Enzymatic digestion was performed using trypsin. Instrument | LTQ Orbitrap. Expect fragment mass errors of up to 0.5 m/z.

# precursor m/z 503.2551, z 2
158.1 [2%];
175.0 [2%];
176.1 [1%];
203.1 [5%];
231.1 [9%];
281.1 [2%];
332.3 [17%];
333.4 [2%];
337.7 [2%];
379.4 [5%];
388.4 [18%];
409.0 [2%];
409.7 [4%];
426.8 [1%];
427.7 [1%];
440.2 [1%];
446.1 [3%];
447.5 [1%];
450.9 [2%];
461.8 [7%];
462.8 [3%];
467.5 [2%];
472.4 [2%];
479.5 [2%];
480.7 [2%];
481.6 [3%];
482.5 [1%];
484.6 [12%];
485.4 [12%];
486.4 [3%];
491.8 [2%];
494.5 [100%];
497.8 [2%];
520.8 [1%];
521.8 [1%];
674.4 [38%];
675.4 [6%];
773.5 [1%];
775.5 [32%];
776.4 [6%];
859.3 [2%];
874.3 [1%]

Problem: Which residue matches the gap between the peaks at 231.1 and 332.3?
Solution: They sit 101.2 apart, and that matches threonine (T) (residue mass 101.0).

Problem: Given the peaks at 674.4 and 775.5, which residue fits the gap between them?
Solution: Observed 101.1, residue mass 101.0, matched to threonine (T).

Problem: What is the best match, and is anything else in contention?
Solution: MVTPGSQSAK (prob. 0.98)

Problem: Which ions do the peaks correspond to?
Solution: 203.1: a2; 231.1: b2; 332.3: b3; 337.7: y7²⁺; 379.4: y8-H2O²⁺; 388.4: y8²⁺; 494.5: p-H2O²⁺; 674.4: y7; 675.4: y7 isotope; 775.5: y8; 776.4: y8 isotope